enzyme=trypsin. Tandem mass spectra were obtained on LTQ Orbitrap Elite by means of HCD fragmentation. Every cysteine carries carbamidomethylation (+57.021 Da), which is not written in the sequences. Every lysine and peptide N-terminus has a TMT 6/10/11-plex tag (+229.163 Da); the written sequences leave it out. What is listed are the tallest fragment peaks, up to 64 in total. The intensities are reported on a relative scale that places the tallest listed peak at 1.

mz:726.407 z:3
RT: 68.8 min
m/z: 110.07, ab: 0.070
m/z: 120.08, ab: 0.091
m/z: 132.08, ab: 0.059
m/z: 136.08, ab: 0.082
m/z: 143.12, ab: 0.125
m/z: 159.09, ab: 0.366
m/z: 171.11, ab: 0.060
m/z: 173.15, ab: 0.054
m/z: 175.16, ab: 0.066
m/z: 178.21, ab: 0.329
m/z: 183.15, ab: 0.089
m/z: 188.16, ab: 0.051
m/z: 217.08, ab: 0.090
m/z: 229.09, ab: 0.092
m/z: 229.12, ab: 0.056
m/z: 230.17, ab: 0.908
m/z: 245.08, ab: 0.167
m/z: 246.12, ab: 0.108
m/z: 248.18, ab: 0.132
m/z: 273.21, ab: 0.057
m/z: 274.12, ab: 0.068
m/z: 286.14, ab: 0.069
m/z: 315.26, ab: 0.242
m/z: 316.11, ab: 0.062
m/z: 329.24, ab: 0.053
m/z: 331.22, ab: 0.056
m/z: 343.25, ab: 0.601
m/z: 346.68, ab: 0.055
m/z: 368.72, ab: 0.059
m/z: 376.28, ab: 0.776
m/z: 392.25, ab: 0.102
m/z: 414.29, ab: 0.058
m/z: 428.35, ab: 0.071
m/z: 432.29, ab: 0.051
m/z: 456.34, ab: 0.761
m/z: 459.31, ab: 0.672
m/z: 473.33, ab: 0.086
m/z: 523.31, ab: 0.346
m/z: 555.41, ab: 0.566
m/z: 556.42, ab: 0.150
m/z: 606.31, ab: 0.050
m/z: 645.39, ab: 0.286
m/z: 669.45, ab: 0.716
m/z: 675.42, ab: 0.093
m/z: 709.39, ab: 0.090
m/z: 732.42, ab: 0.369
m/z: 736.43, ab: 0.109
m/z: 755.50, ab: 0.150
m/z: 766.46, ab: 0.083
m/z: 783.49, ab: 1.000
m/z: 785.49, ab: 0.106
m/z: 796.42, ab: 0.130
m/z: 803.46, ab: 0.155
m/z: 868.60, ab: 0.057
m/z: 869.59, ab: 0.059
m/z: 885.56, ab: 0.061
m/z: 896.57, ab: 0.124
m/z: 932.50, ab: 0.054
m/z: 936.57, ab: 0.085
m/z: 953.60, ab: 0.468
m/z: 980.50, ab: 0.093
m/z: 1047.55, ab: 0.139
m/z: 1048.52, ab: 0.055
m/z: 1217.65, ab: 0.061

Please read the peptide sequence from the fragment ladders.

The precursor sits at m/z 726.407 with charge 3+, so the neutral mass is 2176.199 Da.

From the C-terminus, the y series, with water plus one proton (19.018) as its origin:
y1 376.28: +357.26 = K(+229.16)
y2 523.31: +147.03 = M(+15.99)
y3 709.39: +186.08 = W
y4 796.42: +87.03 = S
From the last y ion to the intact peptide (MH+): 1380.79 = residues left unassigned

With a proton (1.007) as the starting point, the b ladder from the N-terminus reads:
b1 343.25: +342.24 = L/I with the terminal +229.16
b2 456.34: +113.09 = L/I
b3 555.41: +99.07 = V
b4 669.45: +114.04 = N
b5 783.49: +114.04 = N
b6 896.57: +113.08 = L/I
b7 953.60: +57.03 = G

From b 953.60, y 796.42 and the neutral mass: 428.19 = residues left unassigned

That gives LLVNNLG<gap 428.19>SWM[Oxidation]K; these steps do not settle the rest. Read L as L or I.

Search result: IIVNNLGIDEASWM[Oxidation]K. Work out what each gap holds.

IDEA accounts for the 428.19 gap (calc. 428.191).
Calculated mass 2176.197 Da; observed 2176.199 Da.

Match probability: 0.99
Matched peaks:
783.49,b5
230.17,cleaved tag
376.28,y1
456.34,b2
669.45,b4
459.31,y2-64
343.25,b1
555.41,b3
953.60,b7
732.42,y4-64
159.09,imm W
523.31,y2
645.39,y3-64
315.26,a1
245.08,internal DE
755.50,a5
796.42,y4
143.12,internal LG-28
896.57,b6
246.12,internal SW-28
229.09,internal NN
709.39,y3
217.08,internal DE-28
936.57,b7-17
766.46,b5-17
428.35,a2
286.14,internal GID
274.12,internal SW
316.11,internal DEA
171.11,internal LG
229.12,internal ID
346.68,y3-17^2
932.50,y6-64